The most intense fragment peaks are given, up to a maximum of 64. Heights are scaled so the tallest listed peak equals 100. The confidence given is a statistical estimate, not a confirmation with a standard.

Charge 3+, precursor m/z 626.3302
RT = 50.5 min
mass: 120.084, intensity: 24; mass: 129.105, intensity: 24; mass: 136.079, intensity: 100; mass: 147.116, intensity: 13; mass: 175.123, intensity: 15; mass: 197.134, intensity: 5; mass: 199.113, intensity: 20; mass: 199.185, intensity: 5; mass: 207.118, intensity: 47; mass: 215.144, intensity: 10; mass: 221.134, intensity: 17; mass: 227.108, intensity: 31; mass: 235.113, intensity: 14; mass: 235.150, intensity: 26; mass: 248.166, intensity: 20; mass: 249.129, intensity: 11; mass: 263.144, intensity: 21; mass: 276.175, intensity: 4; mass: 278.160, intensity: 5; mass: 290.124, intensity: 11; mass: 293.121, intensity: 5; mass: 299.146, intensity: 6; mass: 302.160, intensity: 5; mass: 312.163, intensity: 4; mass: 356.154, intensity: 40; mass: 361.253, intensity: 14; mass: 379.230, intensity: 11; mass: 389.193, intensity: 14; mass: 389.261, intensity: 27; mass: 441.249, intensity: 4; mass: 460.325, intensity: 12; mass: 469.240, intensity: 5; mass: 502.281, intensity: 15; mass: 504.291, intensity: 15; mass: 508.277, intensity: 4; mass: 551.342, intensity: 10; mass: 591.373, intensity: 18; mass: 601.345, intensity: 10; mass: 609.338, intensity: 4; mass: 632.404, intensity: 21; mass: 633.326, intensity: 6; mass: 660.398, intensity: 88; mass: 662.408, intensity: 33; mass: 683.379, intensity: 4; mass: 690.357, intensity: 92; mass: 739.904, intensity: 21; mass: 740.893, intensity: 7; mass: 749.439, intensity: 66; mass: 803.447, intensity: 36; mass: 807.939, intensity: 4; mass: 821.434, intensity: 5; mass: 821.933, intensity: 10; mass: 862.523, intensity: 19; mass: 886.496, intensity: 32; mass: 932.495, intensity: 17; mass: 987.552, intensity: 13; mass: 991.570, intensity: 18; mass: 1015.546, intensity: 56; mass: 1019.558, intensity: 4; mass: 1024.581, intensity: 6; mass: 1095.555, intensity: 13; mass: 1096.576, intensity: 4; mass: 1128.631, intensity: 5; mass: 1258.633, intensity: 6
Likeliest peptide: [Gln->pyro-Glu]-QTKTFAPEEISAMVLTK - 0.60; other - 0.40
Matched peaks:
mass: 120.084, intensity: 24, id: none; mass: 129.105, intensity: 24, id: none; mass: 136.079, intensity: 100, id: none; mass: 147.116, intensity: 13, id: none; mass: 175.123, intensity: 15, id: none; mass: 197.134, intensity: 5, id: none; mass: 199.113, intensity: 20, id: none; mass: 199.185, intensity: 5, id: none; mass: 207.118, intensity: 47, id: none; mass: 215.144, intensity: 10, id: none; mass: 221.134, intensity: 17, id: none; mass: 227.108, intensity: 31, id: none; mass: 235.113, intensity: 14, id: none; mass: 235.150, intensity: 26, id: none; mass: 248.166, intensity: 20, id: none; mass: 249.129, intensity: 11, id: none; mass: 263.144, intensity: 21, id: none; mass: 276.175, intensity: 4, id: none; mass: 278.160, intensity: 5, id: none; mass: 290.124, intensity: 11, id: none; mass: 293.121, intensity: 5, id: none; mass: 299.146, intensity: 6, id: none; mass: 302.160, intensity: 5, id: none; mass: 312.163, intensity: 4, id: none; mass: 356.154, intensity: 40, id: none; mass: 361.253, intensity: 14, id: none; mass: 379.230, intensity: 11, id: none; mass: 389.193, intensity: 14, id: none; mass: 389.261, intensity: 27, id: none; mass: 441.249, intensity: 4, id: none; mass: 460.325, intensity: 12, id: none; mass: 469.240, intensity: 5, id: none; mass: 502.281, intensity: 15, id: none; mass: 504.291, intensity: 15, id: none; mass: 508.277, intensity: 4, id: none; mass: 551.342, intensity: 10, id: none; mass: 591.373, intensity: 18, id: none; mass: 601.345, intensity: 10, id: none; mass: 609.338, intensity: 4, id: none; mass: 632.404, intensity: 21, id: none; mass: 633.326, intensity: 6, id: none; mass: 660.398, intensity: 88, id: none; mass: 662.408, intensity: 33, id: none; mass: 683.379, intensity: 4, id: none; mass: 690.357, intensity: 92, id: none; mass: 739.904, intensity: 21, id: none; mass: 740.893, intensity: 7, id: none; mass: 749.439, intensity: 66, id: none; mass: 803.447, intensity: 36, id: none; mass: 807.939, intensity: 4, id: none; mass: 821.434, intensity: 5, id: none; mass: 821.933, intensity: 10, id: none; mass: 862.523, intensity: 19, id: y8; mass: 886.496, intensity: 32, id: none; mass: 932.495, intensity: 17, id: none; mass: 987.552, intensity: 13, id: none; mass: 991.570, intensity: 18, id: none; mass: 1015.546, intensity: 56, id: none; mass: 1019.558, intensity: 4, id: none; mass: 1024.581, intensity: 6, id: none; mass: 1095.555, intensity: 13, id: none; mass: 1096.576, intensity: 4, id: none; mass: 1128.631, intensity: 5, id: none; mass: 1258.633, intensity: 6, id: none

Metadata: The material is from Homo sapiens. Fragment ions were generated by HCD.